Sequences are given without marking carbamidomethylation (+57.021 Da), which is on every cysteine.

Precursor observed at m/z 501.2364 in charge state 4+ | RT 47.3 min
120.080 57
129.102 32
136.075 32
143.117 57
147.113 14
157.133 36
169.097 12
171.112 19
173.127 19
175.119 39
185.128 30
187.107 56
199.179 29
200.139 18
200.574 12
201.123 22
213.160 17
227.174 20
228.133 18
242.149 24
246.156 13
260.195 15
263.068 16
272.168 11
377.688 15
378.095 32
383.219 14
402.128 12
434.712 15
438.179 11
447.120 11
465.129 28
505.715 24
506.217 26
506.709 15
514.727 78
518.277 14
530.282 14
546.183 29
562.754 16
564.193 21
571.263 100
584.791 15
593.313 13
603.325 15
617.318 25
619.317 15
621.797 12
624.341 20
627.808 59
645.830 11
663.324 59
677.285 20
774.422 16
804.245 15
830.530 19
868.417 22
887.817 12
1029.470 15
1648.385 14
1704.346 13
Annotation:
m/z 175.119: y_1
m/z 246.156: y_2
m/z 383.219: y_3
m/z 530.282: y_4
m/z 617.318: y_5
m/z 377.688: y_6(2+)
m/z 868.417: y_7
m/z 434.712: y_7(2+)
m/z 514.727: y_8(2+)
m/z 571.263: y_9(2+)
m/z 627.808: y_10(2+)
m/z 663.324: y_11(2+)
m/z 263.068: b_2
m/z 378.095: b_3
m/z 465.129: b_4
m/z 564.193: b_5
m/z 677.285: b_6
m/z 505.715: y_8-18(2+)
m/z 506.217: y_8-17(2+)
m/z 562.754: y_9-17(2+)
m/z 447.120: b_4-18
m/z 546.183: b_5-18
m/z 157.133: int(LA-28)
m/z 169.097: int(SV-18)
m/z 185.128: int(LA)
m/z 187.107: int(SV)
m/z 199.179: int(IL-28)
m/z 213.160: int(VL)
m/z 227.174: int(IL)
m/z 120.080: immonium F
Call: M[Oxidation]DDSVLAILCNHSFHAR
Probability correct: 0.99
Other possibilities: none
Modifications: oxidation on M1; Chemical formula: C84H132N26O27S2; Precursor mass error: -1.6 ppm; Backbone bonds with an ion: 15 of 16; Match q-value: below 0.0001; Source protein: BRCA1-associated protein homolog 2 (brap-2, Q95QN6); Taxon: Caenorhabditis elegans; Neutral mass: 2000.916 Da; Residues the ladder does not order: M1-D2

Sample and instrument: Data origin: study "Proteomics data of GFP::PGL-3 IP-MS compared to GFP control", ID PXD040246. Sample organism: Caenorhabditis elegans. Conditions of this sample: material: embryos; treatment: heat stress (26 °C); extract: GFP-Trap immunoprecipitation. Proteins were cut into peptides with trypsin. Fragmentation by HCD; spectra measured on Orbitrap Exploris 480.